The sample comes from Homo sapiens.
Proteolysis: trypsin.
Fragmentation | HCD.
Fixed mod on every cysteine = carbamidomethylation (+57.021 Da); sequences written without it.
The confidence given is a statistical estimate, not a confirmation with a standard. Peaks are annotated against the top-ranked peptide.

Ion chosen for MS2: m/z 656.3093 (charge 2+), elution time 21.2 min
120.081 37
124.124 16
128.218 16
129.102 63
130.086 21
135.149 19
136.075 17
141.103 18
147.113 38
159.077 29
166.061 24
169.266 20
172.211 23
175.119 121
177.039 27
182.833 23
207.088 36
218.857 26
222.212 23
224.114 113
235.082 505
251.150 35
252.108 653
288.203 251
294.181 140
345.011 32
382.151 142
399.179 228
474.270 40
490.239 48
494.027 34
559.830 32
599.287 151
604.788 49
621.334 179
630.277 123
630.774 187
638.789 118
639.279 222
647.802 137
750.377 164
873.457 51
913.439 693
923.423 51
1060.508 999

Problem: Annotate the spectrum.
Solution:
- 175.12: y1
- 288.20: y2
- 474.27: y4
- 621.33: y5
- 750.38: y6
- 913.44: y7
- 1060.51: y8
- 599.29: y9++
- 252.11: b2
- 399.18: b3
- 235.08: b2-NH3
- 382.15: b3-NH3
- 224.11: a2
- 120.08: imm F
- 136.08: imm Y

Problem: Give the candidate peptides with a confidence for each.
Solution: NHFYQ[Deamidated]FGEIR (99%)

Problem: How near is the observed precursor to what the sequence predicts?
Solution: -0.3 ppm, based on a calculated m/z of 656.3095.

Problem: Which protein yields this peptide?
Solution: Pre-mRNA-splicing factor RBM22 (RBM22, Q9NW64), residues 250 to 259.

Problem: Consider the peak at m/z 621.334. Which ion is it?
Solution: At m/z 621.334: y5, corresponding to the last 5 residues (FGEIR), charge 1+.